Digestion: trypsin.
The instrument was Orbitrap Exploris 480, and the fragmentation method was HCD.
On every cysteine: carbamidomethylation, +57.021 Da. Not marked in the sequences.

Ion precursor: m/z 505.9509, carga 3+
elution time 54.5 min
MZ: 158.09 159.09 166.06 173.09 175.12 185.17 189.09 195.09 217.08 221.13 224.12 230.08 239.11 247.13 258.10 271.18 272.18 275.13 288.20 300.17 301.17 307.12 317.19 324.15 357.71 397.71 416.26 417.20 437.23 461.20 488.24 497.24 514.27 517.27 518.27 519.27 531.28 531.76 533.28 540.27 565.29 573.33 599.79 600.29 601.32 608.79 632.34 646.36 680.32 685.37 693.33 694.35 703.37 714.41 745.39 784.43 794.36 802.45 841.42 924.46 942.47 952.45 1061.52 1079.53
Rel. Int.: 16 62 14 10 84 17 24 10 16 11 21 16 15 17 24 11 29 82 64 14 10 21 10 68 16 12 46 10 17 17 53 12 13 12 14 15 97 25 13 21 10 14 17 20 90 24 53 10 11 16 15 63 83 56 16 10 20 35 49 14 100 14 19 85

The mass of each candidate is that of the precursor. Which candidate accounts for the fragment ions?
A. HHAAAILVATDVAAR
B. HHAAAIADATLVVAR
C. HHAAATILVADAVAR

A fits best. Matched b and y ions: 13 for A, 6 for B and 6 for C.

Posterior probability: 99%
What each peak is:
y(1)+	175.12
y(3)+	317.19
y(4)+	416.26
y(6)+	632.34
y(7)+	703.37
y(8)+	802.45
b(2)+	275.13
b(4)+	417.20
b(5)+	488.24
b(6)+	601.32
b(6)++	301.17
b(7)+	714.41
b(7)++	357.71
y(1)-NH3+	158.09
y(3)-NH3+	300.17
y(5)-NH3+	514.27
y(7)-H2O+	685.37
y(8)-H2O+	784.43
a(2)+	247.13
a(6)+	573.33
int AT	173.09
int TD-CO	189.09
int TD	217.08